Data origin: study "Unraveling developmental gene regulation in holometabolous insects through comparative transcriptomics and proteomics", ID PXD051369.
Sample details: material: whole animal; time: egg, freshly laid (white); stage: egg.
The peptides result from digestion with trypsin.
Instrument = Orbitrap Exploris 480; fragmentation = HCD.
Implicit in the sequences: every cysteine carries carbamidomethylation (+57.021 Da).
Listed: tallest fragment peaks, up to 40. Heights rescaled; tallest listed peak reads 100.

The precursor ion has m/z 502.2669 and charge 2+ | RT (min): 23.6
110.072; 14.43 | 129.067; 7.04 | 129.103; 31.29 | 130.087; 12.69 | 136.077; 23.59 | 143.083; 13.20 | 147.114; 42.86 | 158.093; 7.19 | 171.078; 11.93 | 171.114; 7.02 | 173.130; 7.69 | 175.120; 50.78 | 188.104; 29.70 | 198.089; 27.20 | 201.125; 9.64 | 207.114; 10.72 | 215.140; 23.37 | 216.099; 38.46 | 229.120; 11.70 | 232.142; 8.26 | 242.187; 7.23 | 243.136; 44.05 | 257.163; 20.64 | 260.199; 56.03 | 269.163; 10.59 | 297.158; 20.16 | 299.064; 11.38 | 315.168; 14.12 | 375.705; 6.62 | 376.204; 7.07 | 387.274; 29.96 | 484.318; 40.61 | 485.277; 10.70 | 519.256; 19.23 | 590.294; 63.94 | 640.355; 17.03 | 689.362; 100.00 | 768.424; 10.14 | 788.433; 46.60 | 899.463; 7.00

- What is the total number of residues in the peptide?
  9 residues in total.

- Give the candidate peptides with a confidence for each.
  1. NTVVASQER	0.99

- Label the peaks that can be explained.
  175.120 -> y1; 519.256 -> y4; 590.294 -> y5; 689.362 -> y6; 788.433 -> y7; 216.099 -> b2; 315.168 -> b3; 485.277 -> b5; 158.093 -> y1-NH3; 198.089 -> b2-H2O; 297.158 -> b3-H2O; 188.104 -> a2; 171.114 -> int. VA; 173.130 -> int. TV-CO; 201.125 -> int. TV

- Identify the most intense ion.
  m/z 689.362 is labelled y6, which refers to the last 6 residues (VASQER), charge 1+.